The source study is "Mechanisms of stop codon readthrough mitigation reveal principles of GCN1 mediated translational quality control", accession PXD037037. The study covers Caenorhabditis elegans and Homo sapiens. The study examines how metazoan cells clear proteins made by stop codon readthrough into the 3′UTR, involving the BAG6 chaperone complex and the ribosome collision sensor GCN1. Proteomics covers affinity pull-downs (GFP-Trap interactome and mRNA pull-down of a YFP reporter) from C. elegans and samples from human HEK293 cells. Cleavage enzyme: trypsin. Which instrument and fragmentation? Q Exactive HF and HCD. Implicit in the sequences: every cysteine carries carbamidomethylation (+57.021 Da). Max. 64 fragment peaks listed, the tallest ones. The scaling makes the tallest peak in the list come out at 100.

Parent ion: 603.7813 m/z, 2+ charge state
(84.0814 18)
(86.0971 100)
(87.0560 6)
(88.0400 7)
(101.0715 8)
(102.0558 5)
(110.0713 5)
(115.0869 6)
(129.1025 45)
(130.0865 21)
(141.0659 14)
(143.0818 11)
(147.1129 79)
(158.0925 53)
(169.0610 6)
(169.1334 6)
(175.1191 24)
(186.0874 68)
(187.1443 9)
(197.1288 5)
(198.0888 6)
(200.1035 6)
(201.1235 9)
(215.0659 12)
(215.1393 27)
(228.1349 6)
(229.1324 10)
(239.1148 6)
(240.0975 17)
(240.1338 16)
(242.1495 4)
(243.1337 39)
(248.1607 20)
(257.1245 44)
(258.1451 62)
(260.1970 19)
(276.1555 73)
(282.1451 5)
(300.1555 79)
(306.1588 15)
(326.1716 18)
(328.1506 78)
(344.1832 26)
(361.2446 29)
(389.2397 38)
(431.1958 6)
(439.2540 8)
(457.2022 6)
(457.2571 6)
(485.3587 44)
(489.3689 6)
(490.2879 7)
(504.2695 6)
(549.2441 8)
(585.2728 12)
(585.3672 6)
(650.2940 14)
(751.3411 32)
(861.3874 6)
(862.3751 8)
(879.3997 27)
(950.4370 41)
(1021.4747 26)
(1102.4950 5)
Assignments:
mz,ion
87.06,a(1)
101.07,immonium Q
102.06,immonium E
158.09,a(2)
169.06,b(2)-NH3
175.12,y(1)
186.09,b(2)
229.13,a(3)
239.11,b(3)-H2O
240.10,b(3)-NH3
257.12,b(3)
306.16,y(2)
431.20,y(7)-H2O++
549.24,y(4)
650.29,y(5)
751.34,y(6)
861.39,y(7)-H2O
862.38,y(7)-NH3
879.40,y(7)
950.44,y(8)
1021.47,y(9)
Ranked matches:
1) NAAAQTTNEMR (confidence 99%)
Calculated mass: 1205.5459 Da
Mass error: +1.8 ppm
Matched intensity: 30%
Bond coverage: 8 of 10
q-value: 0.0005
Protein match: DUF148 domain-containing protein (CELE_Y47G6A.15, Q65XX4)
Residues: 177-187
Species: Caenorhabditis elegans
Observed mass: 1205.548 Da
Stretches of unproven order: N1-A2, N8-E9